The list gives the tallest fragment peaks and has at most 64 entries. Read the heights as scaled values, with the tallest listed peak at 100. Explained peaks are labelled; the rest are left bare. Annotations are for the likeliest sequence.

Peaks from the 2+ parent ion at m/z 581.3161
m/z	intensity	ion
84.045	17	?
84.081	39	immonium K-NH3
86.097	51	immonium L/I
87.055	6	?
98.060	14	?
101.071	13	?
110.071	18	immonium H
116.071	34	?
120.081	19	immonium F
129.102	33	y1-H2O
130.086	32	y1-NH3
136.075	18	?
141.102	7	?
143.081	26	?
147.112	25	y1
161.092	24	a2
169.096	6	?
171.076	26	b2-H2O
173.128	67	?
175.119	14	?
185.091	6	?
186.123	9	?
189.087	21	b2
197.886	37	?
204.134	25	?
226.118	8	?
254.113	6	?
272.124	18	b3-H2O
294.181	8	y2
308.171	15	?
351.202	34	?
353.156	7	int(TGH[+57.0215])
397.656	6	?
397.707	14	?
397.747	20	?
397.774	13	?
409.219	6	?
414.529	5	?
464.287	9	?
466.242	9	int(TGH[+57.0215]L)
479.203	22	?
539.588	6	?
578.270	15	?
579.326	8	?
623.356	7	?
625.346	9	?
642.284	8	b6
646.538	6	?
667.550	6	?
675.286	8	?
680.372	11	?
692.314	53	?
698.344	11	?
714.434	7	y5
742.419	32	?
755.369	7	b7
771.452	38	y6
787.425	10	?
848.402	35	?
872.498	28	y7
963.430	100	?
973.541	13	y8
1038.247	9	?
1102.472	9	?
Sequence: STTTGH[+57.0215]LIFK (70%); alternatively something else (30%)
Observed mass: 1160.618 Da

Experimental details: organism=Schistosoma mansoni. Sample conditions: material: esophageal fragment of adult worm; time: adult, 45 days after mouse infection. Protease: trypsin. Mass spectrometer used: Q Exactive HF.